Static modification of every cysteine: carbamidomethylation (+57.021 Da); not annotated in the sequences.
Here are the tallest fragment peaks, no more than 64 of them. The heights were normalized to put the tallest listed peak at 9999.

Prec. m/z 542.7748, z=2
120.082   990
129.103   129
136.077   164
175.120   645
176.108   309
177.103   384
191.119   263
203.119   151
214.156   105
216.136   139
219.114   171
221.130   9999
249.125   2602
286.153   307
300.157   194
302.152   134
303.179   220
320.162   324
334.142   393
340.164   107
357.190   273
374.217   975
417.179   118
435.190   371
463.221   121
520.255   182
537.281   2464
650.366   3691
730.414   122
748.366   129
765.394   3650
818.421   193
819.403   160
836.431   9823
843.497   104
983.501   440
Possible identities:
1. TFADLYAQR - almost certain
PTMs: none | Molecular formula: C49H73N13O15 | Mass error: +0.1 ppm | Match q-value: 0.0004 | Neutral mass: 1083.535 Da | Order not shown by the fragments: none
Annotated peaks:
120.082   990 [F immonium]
129.103   129 [?]
136.077   164 [Y immonium]
175.120   645 [y1+]
176.108   309 [?]
177.103   384 [?]
191.119   263 [int(FA-CO)]
203.119   151 [?]
214.156   105 [?]
216.136   139 [?]
219.114   171 [int(FA)]
221.130   9999 [a2+]
249.125   2602 [b2+]
286.153   307 [y2-NH3+]
300.157   194 [int(ADL)]
302.152   134 [b3-H2O+]
303.179   220 [y2+]
320.162   324 [b3+]
334.142   393 [int(FAD)]
340.164   107 [?]
357.190   273 [y3-NH3+]
374.217   975 [y3+]
417.179   118 [b4-H2O+]
435.190   371 [b4+]
463.221   121 [int(ADLY)]
520.255   182 [y4-NH3+]
537.281   2464 [y4+]
650.366   3691 [y5+]
730.414   122 [?]
748.366   129 [y6-NH3+]
765.394   3650 [y6+]
818.421   193 [y7-H2O+]
819.403   160 [y7-NH3+]
836.431   9823 [y7+]
843.497   104 [?]
983.501   440 [y8+]

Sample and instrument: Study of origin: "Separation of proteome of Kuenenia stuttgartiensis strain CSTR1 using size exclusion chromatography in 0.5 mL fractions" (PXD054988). Sample organism: Candidatus Kuenenia stuttgartensis. Cell extract of the anammox bacterium Kuenenia stuttgartiensis strain CSTR1 was separated by size exclusion chromatography into 0.5 mL fractions. Each fraction and the crude extract were analysed by shotgun proteomics to map protein elution profiles. French press lysis, SEC (Superdex 200, 100 mM ammonium bicarbonate), GAPDH internal standard, DTT/IAA, trypsin digestion, C18 desalting, nano-LC-MS/MS on Orbitrap Fusion, 60 min gradient. Sample details: run type: fraction series; strain: CSTR1; material: cell extract; extract: size exclusion fraction F18 (0.5 mL); fraction: F18. The digesting enzyme was trypsin. The peptide ions were fragmented by HCD; the mass spectrometer was Orbitrap Fusion.